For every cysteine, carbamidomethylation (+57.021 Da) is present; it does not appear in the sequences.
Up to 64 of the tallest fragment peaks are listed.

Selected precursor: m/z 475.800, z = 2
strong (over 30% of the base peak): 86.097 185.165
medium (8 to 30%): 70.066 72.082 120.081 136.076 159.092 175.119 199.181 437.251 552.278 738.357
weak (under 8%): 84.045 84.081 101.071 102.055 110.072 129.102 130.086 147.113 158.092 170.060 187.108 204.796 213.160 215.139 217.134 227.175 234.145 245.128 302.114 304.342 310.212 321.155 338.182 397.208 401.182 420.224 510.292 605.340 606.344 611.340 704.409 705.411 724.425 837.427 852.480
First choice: LILTLYSK
P(correct): 0.99
PTMs: none; Elemental formula: C46H79N9O12; Intensity explained: 41%; Cleavages seen: 6 of 7; Order taken from the database: none
Marked peaks: 147.113 (y1) | 234.145 (y2) | 397.208 (y3) | 510.292 (y4) | 611.340 (y5) | 724.425 (y6) | 227.175 (b2) | 129.102 (y1-H2O) | 130.086 (y1-NH3) | 199.181 (a2) | 84.081 (imm. K-NH3) | 86.097 (imm. L/I) | 136.076 (imm. Y)

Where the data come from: Digested with trypsin. Mass spectrometer used: Q Exactive.